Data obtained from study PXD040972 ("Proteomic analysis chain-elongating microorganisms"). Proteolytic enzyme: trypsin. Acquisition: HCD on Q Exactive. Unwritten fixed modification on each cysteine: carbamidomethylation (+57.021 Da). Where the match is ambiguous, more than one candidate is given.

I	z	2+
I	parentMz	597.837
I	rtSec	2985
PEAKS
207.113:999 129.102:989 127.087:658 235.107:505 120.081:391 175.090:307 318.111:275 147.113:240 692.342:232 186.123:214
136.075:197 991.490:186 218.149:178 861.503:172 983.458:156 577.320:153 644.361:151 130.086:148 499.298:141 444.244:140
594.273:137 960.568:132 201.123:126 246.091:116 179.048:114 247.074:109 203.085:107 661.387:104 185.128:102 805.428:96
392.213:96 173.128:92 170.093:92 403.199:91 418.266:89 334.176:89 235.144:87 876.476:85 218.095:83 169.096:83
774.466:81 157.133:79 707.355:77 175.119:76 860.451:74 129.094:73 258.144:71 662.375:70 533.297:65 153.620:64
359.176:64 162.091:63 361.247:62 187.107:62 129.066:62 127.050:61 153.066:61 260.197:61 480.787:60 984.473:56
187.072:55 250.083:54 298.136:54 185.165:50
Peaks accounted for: [(218.149, "y2"), (418.266, "y4"), (533.297, "y5"), (661.387, "y6"), (774.466, "y7"), (861.503, "y8"), (960.568, "y9"), (480.787, "y9^2"), (235.107, "b2"), (334.176, "b3"), (201.123, "y2-NH3"), (258.144, "y5-H2O^2"), (644.361, "y6-NH3"), (403.199, "b4-H2O"), (860.451, "b8-H2O"), (207.113, "a2"), (444.244, "SIKD internal"), (120.081, "Imm-F")]
Likeliest peptide: SFVSIKDTVKA
Match confidence: fairly high, 90%
PTMs: none
Molecular formula: C54H91N13O17
Monoisotopic mass: 1193.6656 Da
Matched intensity: 35%
Backbone bonds with an ion: 7 of 10
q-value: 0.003
Neutral mass: 1193.659 Da